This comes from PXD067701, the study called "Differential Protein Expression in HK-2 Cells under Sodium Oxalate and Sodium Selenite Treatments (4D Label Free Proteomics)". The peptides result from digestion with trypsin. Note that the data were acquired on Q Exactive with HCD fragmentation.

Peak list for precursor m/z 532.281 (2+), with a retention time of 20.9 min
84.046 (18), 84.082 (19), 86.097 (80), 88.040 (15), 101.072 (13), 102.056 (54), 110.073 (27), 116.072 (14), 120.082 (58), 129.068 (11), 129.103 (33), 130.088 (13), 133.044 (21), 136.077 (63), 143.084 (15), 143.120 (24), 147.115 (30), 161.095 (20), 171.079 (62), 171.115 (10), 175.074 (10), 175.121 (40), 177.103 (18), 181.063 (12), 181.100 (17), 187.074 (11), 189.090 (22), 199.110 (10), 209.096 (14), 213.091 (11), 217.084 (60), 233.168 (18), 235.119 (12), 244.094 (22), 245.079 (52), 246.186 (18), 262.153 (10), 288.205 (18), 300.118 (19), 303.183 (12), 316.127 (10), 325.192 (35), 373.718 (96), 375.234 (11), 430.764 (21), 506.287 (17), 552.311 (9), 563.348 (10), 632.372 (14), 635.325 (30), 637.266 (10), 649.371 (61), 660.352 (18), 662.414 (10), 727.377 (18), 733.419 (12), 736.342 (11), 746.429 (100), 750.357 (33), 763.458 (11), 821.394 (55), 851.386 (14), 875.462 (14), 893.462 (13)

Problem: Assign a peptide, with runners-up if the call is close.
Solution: STEPPTYLR
Confidence: 99%

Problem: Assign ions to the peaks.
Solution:
  175.121 y1
  288.205 y2
  552.311 y4
  649.371 y5
  325.192 y5 2+
  746.429 y6
  373.718 y6 2+
  875.462 y7
  189.090 b2
  171.079 b2-H2O
  300.118 b3-H2O
  161.095 a2
  84.046 Imm-E-H2O
  86.097 Imm-L/I
  102.056 Imm-E
  136.077 Imm-Y

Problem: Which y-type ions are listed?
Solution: y1, y2, y4, y5, y6 and y7.

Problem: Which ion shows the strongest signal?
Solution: m/z 746.429, ion y6, the last 6 residues (PPTYLR), charge 1+.

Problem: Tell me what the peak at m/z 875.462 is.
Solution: Peak m/z 875.462 -> y7: the last 7 residues (EPPTYLR), charge 1+.